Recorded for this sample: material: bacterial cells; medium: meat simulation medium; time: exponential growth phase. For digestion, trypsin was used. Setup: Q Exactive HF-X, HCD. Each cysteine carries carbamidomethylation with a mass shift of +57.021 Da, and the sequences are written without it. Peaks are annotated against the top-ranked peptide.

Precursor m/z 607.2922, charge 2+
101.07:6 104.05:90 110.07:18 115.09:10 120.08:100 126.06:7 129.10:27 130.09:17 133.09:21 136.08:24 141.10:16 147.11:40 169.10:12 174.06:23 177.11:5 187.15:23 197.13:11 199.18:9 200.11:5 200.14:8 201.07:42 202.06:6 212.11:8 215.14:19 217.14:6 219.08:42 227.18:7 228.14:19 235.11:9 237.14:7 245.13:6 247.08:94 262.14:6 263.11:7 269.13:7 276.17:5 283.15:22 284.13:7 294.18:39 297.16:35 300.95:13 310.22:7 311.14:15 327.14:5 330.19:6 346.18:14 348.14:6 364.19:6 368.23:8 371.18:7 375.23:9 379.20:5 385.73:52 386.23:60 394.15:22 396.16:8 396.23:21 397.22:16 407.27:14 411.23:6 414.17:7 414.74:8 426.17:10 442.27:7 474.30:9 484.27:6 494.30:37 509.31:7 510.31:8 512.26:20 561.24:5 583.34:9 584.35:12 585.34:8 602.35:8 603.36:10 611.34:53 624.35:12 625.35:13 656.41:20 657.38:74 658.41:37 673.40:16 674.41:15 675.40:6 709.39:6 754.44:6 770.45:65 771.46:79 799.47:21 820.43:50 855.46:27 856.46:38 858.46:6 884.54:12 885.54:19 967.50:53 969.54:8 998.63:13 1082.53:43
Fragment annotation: 147.11 [y1 +K], 294.18 [y2 +F], 407.27 [y3 +L], 494.30 [y4 +S], 820.43 [y6 +YY], 967.50 [y7 +F], 1082.53 [y8 +D], 247.08 [b2 +MD], 394.15 [b3 +F], 129.10 [y1-18], 130.09 [y1-17], 276.17 [y2-18], 219.08 [a2], 346.18 [YSL-18 internal], 364.19 [YSL internal], 396.16 [YYS-18 internal], 414.17 [YYS internal], 426.17 [DFY internal], 561.24 [FYYS internal], 104.05 [immonium M], 120.08 [immonium F], 136.08 [immonium Y]
Assignment: MDFYYSLFK
ID confidence: 99%
Formula: C60H80N10O15S | Theoretical neutral mass: 1212.5525 Da | Mass error: +14.3 ppm | Explained intensity: 37% | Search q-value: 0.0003 | Source protein: Aromatic acid exporter family protein (RAK27_08065, A0AAW9K2D0) | Location: 193-201 | Taxon: Carnobacterium maltaromaticum | Order not fixed by the main ion series: none